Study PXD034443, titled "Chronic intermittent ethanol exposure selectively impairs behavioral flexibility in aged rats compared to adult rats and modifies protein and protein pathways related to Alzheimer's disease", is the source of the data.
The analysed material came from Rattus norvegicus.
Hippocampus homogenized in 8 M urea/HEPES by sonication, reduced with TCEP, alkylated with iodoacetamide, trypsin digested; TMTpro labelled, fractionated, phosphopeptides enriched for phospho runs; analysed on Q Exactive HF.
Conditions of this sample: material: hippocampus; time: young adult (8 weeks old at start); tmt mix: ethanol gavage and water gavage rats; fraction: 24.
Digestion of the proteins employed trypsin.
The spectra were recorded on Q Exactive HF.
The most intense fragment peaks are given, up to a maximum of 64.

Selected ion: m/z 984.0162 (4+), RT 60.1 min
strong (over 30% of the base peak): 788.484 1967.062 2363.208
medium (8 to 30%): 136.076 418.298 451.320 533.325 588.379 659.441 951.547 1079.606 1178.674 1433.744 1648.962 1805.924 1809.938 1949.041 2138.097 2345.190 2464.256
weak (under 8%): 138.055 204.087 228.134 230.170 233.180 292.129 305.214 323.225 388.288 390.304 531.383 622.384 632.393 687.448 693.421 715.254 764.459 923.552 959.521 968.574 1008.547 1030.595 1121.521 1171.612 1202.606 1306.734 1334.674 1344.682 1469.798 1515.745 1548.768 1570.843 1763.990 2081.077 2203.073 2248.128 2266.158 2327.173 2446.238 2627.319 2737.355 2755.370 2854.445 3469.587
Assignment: (+304.21)-ILQEYQVQYTPQGDSDDGK(+304.21)ENQTVHK(+304.21)
Confidence in the match: 95%
Also possible: -
Molecular formula: C153[13C]21H273N39[15N]6O57
Monoisotopic mass: 3932.0374 Da
Precursor error: -0.4 ppm
Intensity explained: 61%
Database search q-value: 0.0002
Species: Rattus norvegicus
Precursor neutral mass: 3932.036 Da
Order taken from the database: D14-D16, G18-E20, N21-T23
Peak assignments:
mz,ion
451.320,y(1)
588.379,y(2)
687.448,y(3)
1030.595,y(6)
1648.962,y(9)
1763.990,y(10)
2081.077,y(13)
2138.097,y(14)
2266.158,y(15)
2363.208,y(16)
2464.256,y(17)
2627.319,y(18)
2755.370,y(19)
2854.445,y(20)
418.298,b(1)
531.383,b(2)
659.441,b(3)
788.484,b(4)
951.547,b(5)
1079.606,b(6)
1178.674,b(7)
1306.734,b(8)
1469.798,b(9)
1570.843,b(10)
2248.128,y(15)-H2O
2345.190,y(16)-H2O
2446.238,y(17)-H2O
2737.355,y(19)-H2O
390.304,a(1)
923.552,a(5)
228.134,internal QV
292.129,internal YQ
136.076,imm(Y)
305.214,intact tag